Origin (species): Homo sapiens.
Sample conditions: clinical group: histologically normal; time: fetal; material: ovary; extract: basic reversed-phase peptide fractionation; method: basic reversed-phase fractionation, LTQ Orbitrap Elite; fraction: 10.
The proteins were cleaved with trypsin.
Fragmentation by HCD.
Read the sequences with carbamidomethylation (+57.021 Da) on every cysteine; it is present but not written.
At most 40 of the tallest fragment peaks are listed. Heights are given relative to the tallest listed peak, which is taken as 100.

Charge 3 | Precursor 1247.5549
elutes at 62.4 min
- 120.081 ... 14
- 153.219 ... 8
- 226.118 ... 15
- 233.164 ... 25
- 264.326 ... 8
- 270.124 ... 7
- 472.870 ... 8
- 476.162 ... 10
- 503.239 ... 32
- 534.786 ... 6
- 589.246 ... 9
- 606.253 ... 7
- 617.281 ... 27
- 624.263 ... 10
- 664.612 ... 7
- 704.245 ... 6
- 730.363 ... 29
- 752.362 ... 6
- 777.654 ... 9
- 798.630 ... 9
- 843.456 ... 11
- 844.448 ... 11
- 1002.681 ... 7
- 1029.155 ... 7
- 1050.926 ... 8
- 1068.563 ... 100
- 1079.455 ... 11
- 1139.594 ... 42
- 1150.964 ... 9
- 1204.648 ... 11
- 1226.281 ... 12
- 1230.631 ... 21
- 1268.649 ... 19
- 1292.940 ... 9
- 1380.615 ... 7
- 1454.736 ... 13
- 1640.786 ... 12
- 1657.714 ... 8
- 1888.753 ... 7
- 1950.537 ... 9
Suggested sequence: FIPDPNAEKPDDWN[Deamidated]EDTDGEWEAPQILNPACR
Certainty: tentative
Alternatives: FIPDPN[Deamidated]AEKPDDWNEDTDGEWEAPQILNPACR [tentative]
Neutral mass: 3739.643 Da
Peak assignments, taking the likeliest candidate: 503.239 -> y4, 617.281 -> y5, 730.363 -> y6, 843.456 -> y7, 1068.563 -> y9, 534.786 -> y9++, 1139.594 -> y10, 1268.649 -> y11, 1454.736 -> y12, 1640.786 -> y14, 1050.926 -> b18++, 1079.455 -> b19++, 233.164 -> a2, 226.118 -> internal PQ, 624.263 -> internal PDPNAE, 120.081 -> immonium F